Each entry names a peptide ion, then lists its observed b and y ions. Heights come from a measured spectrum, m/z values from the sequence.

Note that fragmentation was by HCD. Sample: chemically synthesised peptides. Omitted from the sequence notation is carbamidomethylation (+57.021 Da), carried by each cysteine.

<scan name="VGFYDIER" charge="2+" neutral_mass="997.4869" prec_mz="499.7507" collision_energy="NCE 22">
<peaks>
  <Peak mz="157.097" intensity="360" label="b2"/>
  <Peak mz="175.119" intensity="50" label="y1"/>
  <Peak mz="304.162" intensity="390" label="y2"/>
  <Peak mz="417.246" intensity="140" label="y3"/>
  <Peak mz="421.706" intensity="819" label="y6(2+)"/>
  <Peak mz="450.217" intensity="70" label="y7(2+)"/>
  <Peak mz="467.229" intensity="70" label="b4"/>
  <Peak mz="532.273" intensity="589" label="y4"/>
  <Peak mz="582.256" intensity="60" label="b5"/>
  <Peak mz="695.340" intensity="949" label="b6"/>
  <Peak mz="824.383" intensity="20" label="b7"/>
  <Peak mz="842.404" intensity="529" label="y6"/>
  <Peak mz="899.426" intensity="999" label="y7"/>
</peaks>
</scan>

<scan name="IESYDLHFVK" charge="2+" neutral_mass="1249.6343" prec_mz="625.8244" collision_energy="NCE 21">
<peaks>
  <Peak mz="147.113" intensity="110" label="y1"/>
  <Peak mz="243.134" intensity="609" label="b2"/>
  <Peak mz="246.181" intensity="60" label="y2"/>
  <Peak mz="330.166" intensity="80" label="b3"/>
  <Peak mz="393.250" intensity="80" label="y3"/>
  <Peak mz="504.761" intensity="380" label="y8(2+)"/>
  <Peak mz="530.309" intensity="80" label="y4"/>
  <Peak mz="569.282" intensity="210" label="y9(2+)"/>
  <Peak mz="643.393" intensity="70" label="y5"/>
  <Peak mz="721.340" intensity="20" label="b6"/>
  <Peak mz="758.420" intensity="110" label="y6"/>
  <Peak mz="858.399" intensity="60" label="b7"/>
  <Peak mz="921.483" intensity="120" label="y7"/>
  <Peak mz="1005.468" intensity="60" label="b8"/>
  <Peak mz="1008.515" intensity="999" label="y8"/>
  <Peak mz="1104.536" intensity="100" label="b9"/>
  <Peak mz="1137.557" intensity="140" label="y9"/>
</peaks>
</scan>

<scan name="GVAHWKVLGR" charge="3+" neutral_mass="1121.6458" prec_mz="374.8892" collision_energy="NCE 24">
<peaks>
  <Peak mz="157.097" intensity="110" label="b2"/>
  <Peak mz="175.119" intensity="50" label="y1"/>
  <Peak mz="222.650" intensity="30" label="y4(2+)"/>
  <Peak mz="228.134" intensity="10" label="b3"/>
  <Peak mz="232.140" intensity="90" label="y2"/>
  <Peak mz="286.698" intensity="10" label="y5(2+)"/>
  <Peak mz="340.187" intensity="20" label="b6(2+)"/>
  <Peak mz="345.224" intensity="310" label="y3"/>
  <Peak mz="365.193" intensity="40" label="b4"/>
  <Peak mz="379.737" intensity="70" label="y6(2+)"/>
  <Peak mz="389.722" intensity="60" label="b7(2+)"/>
  <Peak mz="444.293" intensity="200" label="y4"/>
  <Peak mz="448.267" intensity="220" label="y7(2+)"/>
  <Peak mz="474.774" intensity="10" label="b9(2+)"/>
  <Peak mz="483.785" intensity="999" label="y8(2+)"/>
  <Peak mz="533.319" intensity="20" label="y9(2+)"/>
  <Peak mz="551.273" intensity="40" label="b5"/>
  <Peak mz="572.388" intensity="110" label="y5"/>
  <Peak mz="679.367" intensity="40" label="b6"/>
  <Peak mz="758.467" intensity="210" label="y6"/>
</peaks>
</scan>

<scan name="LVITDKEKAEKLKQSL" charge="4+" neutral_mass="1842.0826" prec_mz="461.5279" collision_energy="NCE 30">
<peaks>
  <Peak mz="132.102" intensity="40" label="y1"/>
  <Peak mz="213.160" intensity="240" label="b2"/>
  <Peak mz="219.134" intensity="60" label="y2"/>
  <Peak mz="347.193" intensity="20" label="y3"/>
  <Peak mz="358.737" intensity="10" label="y6(2+)"/>
  <Peak mz="423.258" intensity="10" label="y7(2+)"/>
  <Peak mz="434.598" intensity="20" label="y11(3+)"/>
  <Peak mz="458.777" intensity="20" label="y8(2+)"/>
  <Peak mz="472.940" intensity="30" label="y12(3+)"/>
  <Peak mz="475.287" intensity="50" label="y4"/>
  <Peak mz="506.623" intensity="290" label="y13(3+)"/>
  <Peak mz="522.824" intensity="20" label="y9(2+)"/>
  <Peak mz="542.318" intensity="30" label="b5"/>
  <Peak mz="544.317" intensity="999" label="y14(3+)"/>
  <Peak mz="571.337" intensity="50" label="b15(3+)"/>
  <Peak mz="577.340" intensity="280" label="y15(3+)"/>
  <Peak mz="587.346" intensity="30" label="y10(2+)"/>
  <Peak mz="588.372" intensity="30" label="y5"/>
  <Peak mz="628.366" intensity="20" label="b11(2+)"/>
  <Peak mz="651.393" intensity="70" label="y11(2+)"/>
  <Peak mz="708.906" intensity="160" label="y12(2+)"/>
  <Peak mz="716.466" intensity="20" label="y6"/>
  <Peak mz="759.430" intensity="380" label="y13(2+)"/>
  <Peak mz="815.972" intensity="20" label="y14(2+)"/>
  <Peak mz="845.509" intensity="10" label="y7"/>
  <Peak mz="916.546" intensity="10" label="y8"/>
</peaks>
</scan>

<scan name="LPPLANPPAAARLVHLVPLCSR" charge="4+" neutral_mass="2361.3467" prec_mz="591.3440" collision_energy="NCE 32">
<peaks>
  <Peak mz="175.119" intensity="20" label="y1"/>
  <Peak mz="211.144" intensity="350" label="b2"/>
  <Peak mz="262.151" intensity="10" label="y2"/>
  <Peak mz="308.197" intensity="30" label="b3"/>
  <Peak mz="316.663" intensity="210" label="y5(2+)"/>
  <Peak mz="366.197" intensity="20" label="y6(2+)"/>
  <Peak mz="421.281" intensity="20" label="b4"/>
  <Peak mz="422.182" intensity="40" label="y3"/>
  <Peak mz="491.269" intensity="20" label="y8(2+)"/>
  <Peak mz="492.318" intensity="20" label="b5"/>
  <Peak mz="506.968" intensity="130" label="b15(3+)"/>
  <Peak mz="535.266" intensity="50" label="y4"/>
  <Peak mz="553.987" intensity="20" label="y15(3+)"/>
  <Peak mz="585.343" intensity="10" label="b12(2+)"/>
  <Peak mz="586.338" intensity="280" label="y16(3+)"/>
  <Peak mz="606.361" intensity="60" label="b6"/>
  <Peak mz="624.353" intensity="40" label="y17(3+)"/>
  <Peak mz="632.318" intensity="999" label="y5"/>
  <Peak mz="648.032" intensity="20" label="y18(3+)"/>
  <Peak mz="685.726" intensity="20" label="y19(3+)"/>
  <Peak mz="691.419" intensity="40" label="b14(2+)"/>
  <Peak mz="703.414" intensity="490" label="b7"/>
  <Peak mz="718.077" intensity="280" label="y20(3+)"/>
  <Peak mz="731.387" intensity="110" label="y6"/>
  <Peak mz="746.432" intensity="50" label="y13(2+)"/>
  <Peak mz="750.428" intensity="100" label="y21(3+)"/>
  <Peak mz="759.949" intensity="210" label="b15(2+)"/>
  <Peak mz="781.951" intensity="50" label="y14(2+)"/>
  <Peak mz="816.491" intensity="30" label="b16(2+)"/>
  <Peak mz="830.477" intensity="330" label="y15(2+)"/>
  <Peak mz="844.471" intensity="60" label="y7"/>
  <Peak mz="866.025" intensity="20" label="b17(2+)"/>
  <Peak mz="871.504" intensity="10" label="b9"/>
  <Peak mz="879.004" intensity="749" label="y16(2+)"/>
  <Peak mz="914.551" intensity="20" label="b18(2+)"/>
  <Peak mz="936.025" intensity="200" label="y17(2+)"/>
  <Peak mz="971.544" intensity="330" label="y18(2+)"/>
  <Peak mz="1028.086" intensity="60" label="y19(2+)"/>
</peaks>
</scan>

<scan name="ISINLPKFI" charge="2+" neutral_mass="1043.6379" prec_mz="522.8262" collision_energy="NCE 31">
<peaks>
  <Peak mz="132.102" intensity="190" label="y1"/>
  <Peak mz="201.123" intensity="340" label="b2"/>
  <Peak mz="279.170" intensity="160" label="y2"/>
  <Peak mz="428.250" intensity="100" label="b4"/>
  <Peak mz="504.318" intensity="999" label="y4"/>
  <Peak mz="541.334" intensity="50" label="b5"/>
  <Peak mz="617.402" intensity="220" label="y5"/>
  <Peak mz="731.445" intensity="270" label="y6"/>
  <Peak mz="844.529" intensity="140" label="y7"/>
  <Peak mz="913.551" intensity="90" label="b8"/>
  <Peak mz="931.561" intensity="480" label="y8"/>
</peaks>
</scan>

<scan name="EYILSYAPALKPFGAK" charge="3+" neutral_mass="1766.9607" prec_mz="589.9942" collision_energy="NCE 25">
<peaks>
  <Peak mz="293.113" intensity="220" label="b2"/>
  <Peak mz="406.197" intensity="100" label="b3"/>
  <Peak mz="464.784" intensity="250" label="y9(2+)"/>
  <Peak mz="500.303" intensity="180" label="y10(2+)"/>
  <Peak mz="519.281" intensity="40" label="b4"/>
  <Peak mz="581.835" intensity="220" label="y11(2+)"/>
  <Peak mz="625.345" intensity="999" label="b11(2+)"/>
  <Peak mz="647.388" intensity="20" label="y6"/>
  <Peak mz="681.893" intensity="769" label="y13(2+)"/>
  <Peak mz="738.435" intensity="270" label="y14(2+)"/>
  <Peak mz="819.966" intensity="20" label="y15(2+)"/>
  <Peak mz="928.561" intensity="210" label="y9"/>
  <Peak mz="999.599" intensity="30" label="y10"/>
</peaks>
</scan>

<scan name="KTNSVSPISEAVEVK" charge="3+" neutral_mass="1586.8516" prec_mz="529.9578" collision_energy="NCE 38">
<peaks>
  <Peak mz="147.113" intensity="330" label="y1"/>
  <Peak mz="230.150" intensity="30" label="b2"/>
  <Peak mz="246.181" intensity="470" label="y2"/>
  <Peak mz="265.650" intensity="20" label="b5(2+)"/>
  <Peak mz="309.166" intensity="110" label="b6(2+)"/>
  <Peak mz="344.193" intensity="40" label="b3"/>
  <Peak mz="357.693" intensity="100" label="b7(2+)"/>
  <Peak mz="375.224" intensity="240" label="y3"/>
  <Peak mz="381.206" intensity="20" label="y7(2+)"/>
  <Peak mz="431.225" intensity="200" label="b4"/>
  <Peak mz="457.751" intensity="20" label="b9(2+)"/>
  <Peak mz="474.292" intensity="240" label="y4"/>
  <Peak mz="486.274" intensity="100" label="y9(2+)"/>
  <Peak mz="529.790" intensity="120" label="y10(2+)"/>
  <Peak mz="530.293" intensity="340" label="b5"/>
  <Peak mz="545.329" intensity="400" label="y5"/>
  <Peak mz="579.324" intensity="10" label="y11(2+)"/>
  <Peak mz="617.325" intensity="889" label="b6"/>
  <Peak mz="622.840" intensity="20" label="y12(2+)"/>
  <Peak mz="674.372" intensity="180" label="y6"/>
  <Peak mz="714.378" intensity="60" label="b7"/>
  <Peak mz="761.404" intensity="999" label="y7"/>
  <Peak mz="827.462" intensity="70" label="b8"/>
  <Peak mz="874.488" intensity="140" label="y8"/>
  <Peak mz="914.494" intensity="10" label="b9"/>
  <Peak mz="971.541" intensity="50" label="y9"/>
  <Peak mz="1043.537" intensity="10" label="b10"/>
  <Peak mz="1058.573" intensity="10" label="y10"/>
  <Peak mz="1114.574" intensity="10" label="b11"/>
</peaks>
</scan>